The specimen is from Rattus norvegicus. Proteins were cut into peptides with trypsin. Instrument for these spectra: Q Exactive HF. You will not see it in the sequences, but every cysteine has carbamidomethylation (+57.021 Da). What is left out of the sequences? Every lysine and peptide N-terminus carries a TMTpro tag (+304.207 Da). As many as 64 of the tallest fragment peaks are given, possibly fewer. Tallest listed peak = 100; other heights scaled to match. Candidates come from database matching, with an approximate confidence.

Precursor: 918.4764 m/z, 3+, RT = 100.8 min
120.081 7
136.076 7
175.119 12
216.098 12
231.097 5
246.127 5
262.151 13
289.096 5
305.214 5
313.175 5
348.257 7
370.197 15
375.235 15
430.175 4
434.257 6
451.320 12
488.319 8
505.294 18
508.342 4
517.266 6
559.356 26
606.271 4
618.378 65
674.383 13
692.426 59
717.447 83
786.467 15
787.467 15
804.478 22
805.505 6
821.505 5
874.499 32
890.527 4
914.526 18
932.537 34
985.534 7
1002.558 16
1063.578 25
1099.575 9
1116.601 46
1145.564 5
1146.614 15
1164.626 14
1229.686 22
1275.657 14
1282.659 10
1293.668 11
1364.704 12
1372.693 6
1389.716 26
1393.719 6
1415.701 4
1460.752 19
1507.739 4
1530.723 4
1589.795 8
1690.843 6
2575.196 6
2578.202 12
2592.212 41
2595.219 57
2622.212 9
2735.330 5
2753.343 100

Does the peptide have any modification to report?
No, nothing to report.

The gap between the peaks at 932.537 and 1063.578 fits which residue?
The residue matching the gap of 131.041 is methionine (M), residue mass 131.040.

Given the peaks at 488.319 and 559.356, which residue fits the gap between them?
A difference of 71.037 is observed; it matches alanine (A), residue mass 71.037.

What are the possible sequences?
EAIVSQMTEACLNQSLDALLSR
Reliability: almost certain

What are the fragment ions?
{"175.12": "y1", "216.10": "internal-SQ", "231.10": "internal-TE", "262.15": "y2", "305.21": "whole tag", "375.24": "y3", "434.26": "b1", "488.32": "y4", "505.29": "b2", "559.36": "y5", "618.38": "b3", "674.38": "y6", "717.45": "b4", "786.47": "b5-H2O", "787.47": "y7", "804.48": "b5", "874.50": "y8", "914.53": "b6-H2O", "932.54": "b6", "985.53": "y9-NH3", "1002.56": "y9", "1063.58": "b7", "1099.58": "y10-NH3", "1116.60": "y10", "1146.61": "b8-H2O", "1164.63": "b8", "1229.69": "y11", "1275.66": "b9-H2O", "1293.67": "b9", "1364.70": "b10", "1372.69": "y12-NH3", "1389.72": "y12", "1460.75": "y13", "1589.80": "y14", "1690.84": "y15"}